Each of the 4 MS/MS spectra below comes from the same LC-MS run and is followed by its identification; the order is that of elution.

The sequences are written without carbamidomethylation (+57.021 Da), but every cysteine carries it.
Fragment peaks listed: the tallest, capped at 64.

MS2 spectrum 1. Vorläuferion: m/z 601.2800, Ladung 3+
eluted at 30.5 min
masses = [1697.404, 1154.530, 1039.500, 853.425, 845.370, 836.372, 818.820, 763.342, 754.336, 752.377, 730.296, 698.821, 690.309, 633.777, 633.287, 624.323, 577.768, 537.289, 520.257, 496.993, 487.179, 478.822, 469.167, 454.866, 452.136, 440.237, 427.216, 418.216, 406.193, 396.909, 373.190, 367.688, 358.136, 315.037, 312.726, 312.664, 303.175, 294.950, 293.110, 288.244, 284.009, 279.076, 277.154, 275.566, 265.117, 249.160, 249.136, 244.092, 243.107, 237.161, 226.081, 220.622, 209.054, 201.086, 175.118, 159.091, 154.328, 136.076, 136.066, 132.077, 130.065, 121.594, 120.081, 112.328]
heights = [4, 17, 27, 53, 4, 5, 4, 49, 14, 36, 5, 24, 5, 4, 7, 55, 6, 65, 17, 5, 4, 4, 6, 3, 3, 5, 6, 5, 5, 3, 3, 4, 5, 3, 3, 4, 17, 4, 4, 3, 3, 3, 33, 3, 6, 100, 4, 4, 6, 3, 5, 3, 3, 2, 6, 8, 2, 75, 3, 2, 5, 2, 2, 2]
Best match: LYENQDWTQSPHQR
Assignment confidence: firm, 99%
Mods: none
Formula: C78H112N24O26
Calculated mass: 1800.8180 Da
Share of listed intensity explained: 87%
Bonds covered: 11 of 13
Fragment matches: 175.118: y1 +R, 303.175: y2 +Q, 440.237: y3 +H, 220.622: y3 2+, 537.289: y4 +P, 624.323: y5 +S, 312.664: y5 2+, 752.377: y6 +Q, 853.425: y7 +T, 427.216: y7 2+, 1039.500: y8 +W, 520.257: y8 2+, 1154.530: y9 +D, 577.768: y9 2+, 698.821: y11 2+ +NQ, 763.342: y12 2+ +E, 277.154: b2 +LY, 406.193: b3 +E, 367.688: y6-H2O 2+, 418.216: y7-H2O 2+, 633.287: y10-NH3 2+, 690.309: y11-NH3 2+, 754.336: y12-H2O 2+, 249.160: a2, 226.081: int EN-H2O, 243.107: int NQ, 244.092: int EN, 265.117: int YE-CO, 293.110: int YE, 358.136: int NQD, 487.179: int ENQD, 136.076: imm Y, 159.091: imm W

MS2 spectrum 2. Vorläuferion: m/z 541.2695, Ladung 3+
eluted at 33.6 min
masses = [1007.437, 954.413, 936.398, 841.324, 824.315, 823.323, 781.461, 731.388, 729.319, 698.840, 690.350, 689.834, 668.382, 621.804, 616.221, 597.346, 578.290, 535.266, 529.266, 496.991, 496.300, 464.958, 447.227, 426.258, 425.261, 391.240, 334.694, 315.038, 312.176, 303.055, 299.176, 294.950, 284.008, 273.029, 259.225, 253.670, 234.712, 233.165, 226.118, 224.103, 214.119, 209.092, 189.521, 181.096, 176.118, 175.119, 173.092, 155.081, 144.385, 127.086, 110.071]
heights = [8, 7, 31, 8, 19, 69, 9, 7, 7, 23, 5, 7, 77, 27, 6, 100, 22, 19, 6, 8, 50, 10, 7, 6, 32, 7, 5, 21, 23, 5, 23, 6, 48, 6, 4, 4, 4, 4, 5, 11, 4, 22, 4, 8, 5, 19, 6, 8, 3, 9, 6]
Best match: QPGPSGDSDLATALHR
Assignment confidence: firm, 99%
Mods: none
Formula: C67H108N22O25
Calculated mass: 1620.7856 Da
Share of listed intensity explained: 74%
Bonds covered: 10 of 15
Fragment matches: 175.119: y1 +R, 312.176: y2 +H, 425.261: y3 +L, 496.300: y4 +A, 597.346: y5 +T, 299.176: y5 2+, 668.382: y6 +A, 334.694: y6 2+, 781.461: y7 +L, 391.240: y7 2+, 578.290: y11 2+, 621.804: y12 2+ +S, 698.840: y14 2+ +GP, 226.118: b2 +QP, 841.324: b9, 954.413: b10 +L, 689.834: y14-H2O 2+, 209.092: b2-NH3, 823.323: b9-H2O, 936.398: b10-H2O, 1007.437: b11-H2O, 535.266: precursor-H2O 3+, 127.086: int PG-CO, 155.081: int PG, 173.092: int AT, 110.071: imm H

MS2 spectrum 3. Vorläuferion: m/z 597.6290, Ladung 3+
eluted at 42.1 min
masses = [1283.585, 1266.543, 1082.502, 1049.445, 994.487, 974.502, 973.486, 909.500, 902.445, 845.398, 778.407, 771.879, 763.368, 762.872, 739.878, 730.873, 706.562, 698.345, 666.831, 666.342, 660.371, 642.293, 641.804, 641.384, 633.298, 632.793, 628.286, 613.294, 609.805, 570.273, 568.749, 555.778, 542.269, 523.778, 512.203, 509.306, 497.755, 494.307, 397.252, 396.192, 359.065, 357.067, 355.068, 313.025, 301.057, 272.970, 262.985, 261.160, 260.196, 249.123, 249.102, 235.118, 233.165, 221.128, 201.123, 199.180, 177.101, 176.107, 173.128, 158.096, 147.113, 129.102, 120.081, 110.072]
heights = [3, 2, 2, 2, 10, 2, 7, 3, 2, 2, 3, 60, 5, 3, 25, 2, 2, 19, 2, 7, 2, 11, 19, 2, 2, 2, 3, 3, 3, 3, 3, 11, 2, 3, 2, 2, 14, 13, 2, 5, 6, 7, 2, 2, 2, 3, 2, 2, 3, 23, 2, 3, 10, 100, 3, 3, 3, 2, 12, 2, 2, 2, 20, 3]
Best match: TFFIGDHANM(ox)FPHLK
Assignment confidence: firm, 99%
Mods: oxidation on M10
Formula: C84H119N21O21S
Calculated mass: 1789.8610 Da
Share of listed intensity explained: 74%
Bonds covered: 12 of 14
Fragment matches: 147.113: y1 +K, 260.196: y2 +L, 397.252: y3 +H, 494.307: y4 +P, 641.384: y5 +F, 902.445: y7 +NM(ox), 973.486: y8 +A, 555.778: y9 2+ +H, 613.294: y10 2+ +D, 641.804: y11 2+ +G, 698.345: y12 2+ +I, 771.879: y13 2+ +F, 249.123: b2 +TF, 396.192: b3 +F, 129.102: y1-H2O, 523.778: y9-CH4SO 2+, 609.805: y11-CH4SO 2+, 632.793: y11-H2O 2+, 633.298: y11-NH3 2+, 666.342: y12-CH4SO 2+, 739.878: y13-CH4SO 2+, 762.872: y13-H2O 2+, 763.368: y13-NH3 2+, 221.128: a2, 233.165: int FI-CO, 235.118: int PH, 261.160: int FI, 110.072: imm H, 120.081: imm F

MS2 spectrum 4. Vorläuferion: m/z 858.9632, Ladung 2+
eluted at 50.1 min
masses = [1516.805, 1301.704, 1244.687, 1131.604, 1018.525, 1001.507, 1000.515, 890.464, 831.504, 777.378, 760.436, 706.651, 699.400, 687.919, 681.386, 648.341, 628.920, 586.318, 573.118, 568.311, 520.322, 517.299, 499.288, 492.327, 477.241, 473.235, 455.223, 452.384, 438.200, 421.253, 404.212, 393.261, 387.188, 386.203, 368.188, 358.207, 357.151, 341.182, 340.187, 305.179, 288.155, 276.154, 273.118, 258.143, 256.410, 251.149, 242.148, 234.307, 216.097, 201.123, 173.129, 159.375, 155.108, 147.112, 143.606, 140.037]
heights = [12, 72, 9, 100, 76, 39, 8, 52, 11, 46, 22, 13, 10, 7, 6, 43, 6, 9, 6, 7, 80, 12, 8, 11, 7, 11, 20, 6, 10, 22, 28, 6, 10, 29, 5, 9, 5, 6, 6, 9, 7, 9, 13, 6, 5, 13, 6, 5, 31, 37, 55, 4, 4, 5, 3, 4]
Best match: SLSQGLLQLEMLQEK
Assignment confidence: firm, 99%
Mods: none
Formula: C74H129N19O25S
Calculated mass: 1715.9128 Da
Share of listed intensity explained: 73%
Bonds covered: 13 of 14
Fragment matches: 147.112: y1 +K, 276.154: y2 +E, 404.212: y3 +Q, 517.299: y4 +L, 648.341: y5 +M, 777.378: y6 +E, 890.464: y7 +L, 1018.525: y8 +Q, 1131.604: y9 +L, 1244.687: y10 +L, 1301.704: y11 +G, 1516.805: y13 +SQ, 201.123: b2 +SL, 288.155: b3 +S, 473.235: b5 +QG, 586.318: b6 +L, 699.400: b7 +L, 258.143: y2-H2O, 386.203: y3-H2O, 387.188: y3-NH3, 499.288: y4-H2O, 1000.515: y8-H2O, 1001.507: y8-NH3, 455.223: b5-H2O, 568.311: b6-H2O, 681.386: b7-H2O, 173.129: a2, 216.097: int SQ, 242.148: int LQ, 273.118: int SQG

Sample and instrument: Derived from Homo sapiens. Precursor fragmentation: HCD.